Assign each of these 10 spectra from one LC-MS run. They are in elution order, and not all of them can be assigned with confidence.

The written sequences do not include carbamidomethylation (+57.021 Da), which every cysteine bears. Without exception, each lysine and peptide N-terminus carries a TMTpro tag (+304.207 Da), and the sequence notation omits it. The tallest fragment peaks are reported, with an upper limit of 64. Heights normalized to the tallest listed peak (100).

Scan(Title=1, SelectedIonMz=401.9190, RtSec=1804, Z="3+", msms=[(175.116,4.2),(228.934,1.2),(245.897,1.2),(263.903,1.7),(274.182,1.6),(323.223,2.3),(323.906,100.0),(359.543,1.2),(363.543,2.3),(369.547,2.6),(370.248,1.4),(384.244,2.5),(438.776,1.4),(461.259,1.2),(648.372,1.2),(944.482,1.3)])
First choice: unassigned

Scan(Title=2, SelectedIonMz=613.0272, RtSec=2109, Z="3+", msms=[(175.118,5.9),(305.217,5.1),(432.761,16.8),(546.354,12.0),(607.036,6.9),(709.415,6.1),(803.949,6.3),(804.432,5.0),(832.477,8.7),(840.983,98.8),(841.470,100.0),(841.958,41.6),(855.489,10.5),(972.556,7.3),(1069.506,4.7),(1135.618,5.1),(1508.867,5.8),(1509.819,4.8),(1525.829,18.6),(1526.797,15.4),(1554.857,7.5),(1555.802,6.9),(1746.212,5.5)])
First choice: no confident match

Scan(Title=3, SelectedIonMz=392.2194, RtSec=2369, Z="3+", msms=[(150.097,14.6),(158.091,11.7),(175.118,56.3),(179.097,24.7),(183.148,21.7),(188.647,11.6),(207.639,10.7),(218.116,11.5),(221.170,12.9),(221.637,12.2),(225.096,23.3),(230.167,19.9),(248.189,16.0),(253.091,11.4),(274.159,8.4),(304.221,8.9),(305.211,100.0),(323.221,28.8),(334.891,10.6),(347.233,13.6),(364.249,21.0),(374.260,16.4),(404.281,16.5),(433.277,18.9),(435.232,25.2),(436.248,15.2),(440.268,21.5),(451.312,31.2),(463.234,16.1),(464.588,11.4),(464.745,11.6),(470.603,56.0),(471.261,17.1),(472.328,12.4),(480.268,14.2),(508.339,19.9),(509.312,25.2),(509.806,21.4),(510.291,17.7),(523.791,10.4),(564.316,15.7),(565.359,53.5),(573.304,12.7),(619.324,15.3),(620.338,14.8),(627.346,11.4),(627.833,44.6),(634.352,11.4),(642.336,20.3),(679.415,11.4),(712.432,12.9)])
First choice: unknown

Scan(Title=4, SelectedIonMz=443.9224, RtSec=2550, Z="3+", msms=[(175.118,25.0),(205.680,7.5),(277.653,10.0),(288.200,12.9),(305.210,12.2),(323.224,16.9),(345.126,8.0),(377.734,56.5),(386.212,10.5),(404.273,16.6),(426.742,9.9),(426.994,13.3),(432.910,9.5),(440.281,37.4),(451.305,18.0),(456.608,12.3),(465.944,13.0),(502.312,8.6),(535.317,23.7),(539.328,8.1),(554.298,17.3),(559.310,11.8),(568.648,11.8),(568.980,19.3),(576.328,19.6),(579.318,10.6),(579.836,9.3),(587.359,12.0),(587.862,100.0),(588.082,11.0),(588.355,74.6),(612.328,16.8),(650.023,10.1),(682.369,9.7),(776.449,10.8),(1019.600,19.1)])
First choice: VMLQHELR
P(correct): 0.85
Other contenders: none close
Cleavages seen: 4 of 7 | Order taken from the database: V1-M2, L3-Q4, H5-E6
Ions assigned:
y(1)	175.118
y(4)(2+)	277.653
y(2)	288.200
intact tag	305.210
b(2)	535.317
y(4)	554.298

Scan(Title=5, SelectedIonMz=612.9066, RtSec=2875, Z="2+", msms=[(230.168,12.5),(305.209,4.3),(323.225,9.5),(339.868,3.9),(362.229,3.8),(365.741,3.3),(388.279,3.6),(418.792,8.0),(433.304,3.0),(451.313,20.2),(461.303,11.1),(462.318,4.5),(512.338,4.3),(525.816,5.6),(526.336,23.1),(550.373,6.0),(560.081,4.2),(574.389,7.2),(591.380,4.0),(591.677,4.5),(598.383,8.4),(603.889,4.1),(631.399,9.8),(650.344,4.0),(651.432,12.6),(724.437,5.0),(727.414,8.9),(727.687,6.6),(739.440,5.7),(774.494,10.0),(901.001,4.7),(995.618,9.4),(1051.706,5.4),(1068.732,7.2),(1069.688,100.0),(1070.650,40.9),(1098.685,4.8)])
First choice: no peptide assigned

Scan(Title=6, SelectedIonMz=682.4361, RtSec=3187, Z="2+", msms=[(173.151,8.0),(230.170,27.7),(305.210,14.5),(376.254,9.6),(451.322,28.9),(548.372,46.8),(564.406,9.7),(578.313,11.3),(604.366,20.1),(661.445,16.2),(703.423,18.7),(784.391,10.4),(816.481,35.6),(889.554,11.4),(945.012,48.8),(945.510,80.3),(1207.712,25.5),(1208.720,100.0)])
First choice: AVEVLPK
P(correct): 0.95
Other contenders: none close
Cleavages seen: 6 of 6 | Order taken from the database: none
Ions assigned:
b(1)	376.254
y(1)	451.322
y(2)	548.372
b(3)	604.366
y(3)	661.445
b(4)	703.423
y(5)	889.554

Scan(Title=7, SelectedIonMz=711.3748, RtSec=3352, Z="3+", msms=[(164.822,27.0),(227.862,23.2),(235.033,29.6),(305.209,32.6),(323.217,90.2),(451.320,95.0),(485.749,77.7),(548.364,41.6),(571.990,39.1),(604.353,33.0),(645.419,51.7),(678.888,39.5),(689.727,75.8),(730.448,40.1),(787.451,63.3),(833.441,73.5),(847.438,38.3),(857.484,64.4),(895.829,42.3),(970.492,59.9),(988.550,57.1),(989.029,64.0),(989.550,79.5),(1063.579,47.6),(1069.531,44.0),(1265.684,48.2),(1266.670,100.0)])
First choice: QSPLGFEVHDEITVTR
P(correct): 0.80
Other contenders: none close
Ions assigned:
y(8)(2+)	485.749
b(4)	730.448
b(5)	787.451
y(7)	833.441
y(8)	970.492
b(7)	1063.579

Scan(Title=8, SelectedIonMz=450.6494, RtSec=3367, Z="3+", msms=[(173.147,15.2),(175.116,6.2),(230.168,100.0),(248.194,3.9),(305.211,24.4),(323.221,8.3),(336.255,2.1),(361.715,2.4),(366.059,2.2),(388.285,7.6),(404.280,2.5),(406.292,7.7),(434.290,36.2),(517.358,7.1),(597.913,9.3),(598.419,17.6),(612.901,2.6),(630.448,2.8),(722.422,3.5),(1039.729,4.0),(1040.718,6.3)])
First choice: no confident match

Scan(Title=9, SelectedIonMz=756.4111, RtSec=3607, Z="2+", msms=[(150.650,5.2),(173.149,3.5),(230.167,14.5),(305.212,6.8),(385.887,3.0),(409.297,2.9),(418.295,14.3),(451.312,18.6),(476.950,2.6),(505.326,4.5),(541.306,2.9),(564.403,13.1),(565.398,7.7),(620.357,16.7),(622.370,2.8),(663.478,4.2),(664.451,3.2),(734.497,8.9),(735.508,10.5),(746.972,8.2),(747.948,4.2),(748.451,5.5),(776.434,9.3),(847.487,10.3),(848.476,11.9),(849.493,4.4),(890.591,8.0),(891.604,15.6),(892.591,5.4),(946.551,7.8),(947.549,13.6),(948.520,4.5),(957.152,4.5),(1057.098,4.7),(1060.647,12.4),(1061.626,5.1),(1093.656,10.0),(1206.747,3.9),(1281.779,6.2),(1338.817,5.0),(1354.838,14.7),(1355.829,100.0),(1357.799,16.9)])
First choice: no confident match

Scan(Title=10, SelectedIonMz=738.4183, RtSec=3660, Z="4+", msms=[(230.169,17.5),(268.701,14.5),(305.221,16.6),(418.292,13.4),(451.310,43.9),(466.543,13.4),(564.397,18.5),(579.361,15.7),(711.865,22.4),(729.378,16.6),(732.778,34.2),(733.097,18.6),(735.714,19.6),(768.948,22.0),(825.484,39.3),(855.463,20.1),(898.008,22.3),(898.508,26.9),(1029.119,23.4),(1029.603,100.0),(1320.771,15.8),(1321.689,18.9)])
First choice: no reliable match

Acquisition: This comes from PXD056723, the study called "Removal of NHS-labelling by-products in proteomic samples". The study's record names Homo sapiens and Bos taurus. Digested with trypsin. Fragmentation was carried out by HCD, with Orbitrap Ascend as the instrument.